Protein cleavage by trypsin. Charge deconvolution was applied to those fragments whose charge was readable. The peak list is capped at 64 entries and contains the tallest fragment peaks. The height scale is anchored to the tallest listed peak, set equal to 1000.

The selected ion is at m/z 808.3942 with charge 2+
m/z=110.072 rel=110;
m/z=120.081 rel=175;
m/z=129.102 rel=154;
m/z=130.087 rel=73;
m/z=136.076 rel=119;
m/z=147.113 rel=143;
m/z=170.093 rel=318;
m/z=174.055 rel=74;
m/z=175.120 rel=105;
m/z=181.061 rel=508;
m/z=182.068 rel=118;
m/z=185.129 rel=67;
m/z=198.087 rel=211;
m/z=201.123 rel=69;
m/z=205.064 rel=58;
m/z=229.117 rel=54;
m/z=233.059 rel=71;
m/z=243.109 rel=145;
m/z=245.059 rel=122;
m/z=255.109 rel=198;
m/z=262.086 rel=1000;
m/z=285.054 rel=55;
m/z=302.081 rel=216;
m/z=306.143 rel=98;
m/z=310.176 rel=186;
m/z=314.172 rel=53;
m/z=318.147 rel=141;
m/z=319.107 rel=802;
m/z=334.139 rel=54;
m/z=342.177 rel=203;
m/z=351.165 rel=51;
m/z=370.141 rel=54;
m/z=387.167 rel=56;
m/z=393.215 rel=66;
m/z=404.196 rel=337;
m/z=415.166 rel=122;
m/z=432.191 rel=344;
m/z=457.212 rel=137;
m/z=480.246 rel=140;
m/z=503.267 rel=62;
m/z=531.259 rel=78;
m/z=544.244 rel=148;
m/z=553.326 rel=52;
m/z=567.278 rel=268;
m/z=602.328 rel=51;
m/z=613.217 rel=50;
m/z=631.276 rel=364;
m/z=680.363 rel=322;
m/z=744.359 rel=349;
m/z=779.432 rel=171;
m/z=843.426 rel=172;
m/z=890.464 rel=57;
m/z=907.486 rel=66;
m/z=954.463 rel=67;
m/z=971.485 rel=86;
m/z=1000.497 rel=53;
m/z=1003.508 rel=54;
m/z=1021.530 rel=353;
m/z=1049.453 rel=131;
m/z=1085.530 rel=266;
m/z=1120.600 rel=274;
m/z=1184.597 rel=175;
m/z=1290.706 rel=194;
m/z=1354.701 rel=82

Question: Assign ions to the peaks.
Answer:
147.113 → y1 +K
310.176 → y2 +Y
457.212 → y3 +M[+15.9949]
544.244 → y4 +S
631.276 → y5 +S
744.359 → y6 +L
843.426 → y7 +V
971.485 → y8 +Q
1085.530 → y9 +N
1184.597 → y10 +V
1354.701 → y12 +GL
262.086 → b2 +NM[+15.9949]
319.107 → b3 +G
432.191 → b4 +L
531.259 → b5 +V
129.102 → y1-H2O
130.087 → y1-NH3
393.215 → y3-CH4SO
480.246 → y4-CH4SO
567.278 → y5-CH4SO
680.363 → y6-CH4SO
779.432 → y7-CH4SO
907.486 → y8-CH4SO
954.463 → y8-NH3
1021.530 → y9-CH4SO
1120.600 → y10-CH4SO
1290.706 → y12-CH4SO
198.087 → b2-CH4SO
245.059 → b2-NH3
255.109 → b3-CH4SO
302.081 → b3-NH3
415.166 → b4-NH3
404.196 → a4
503.267 → a5
201.123 → internal-LS
205.064 → internal-M[+15.9949]G
243.109 → internal-NQ
318.147 → internal-M[+15.9949]GL
342.177 → internal-VNQ
136.076 → imm Y

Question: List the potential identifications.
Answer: NM[+15.9949]GLVNQVLSSM[+15.9949]YK
Posterior probability: 99%

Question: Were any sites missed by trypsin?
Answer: No missed sites.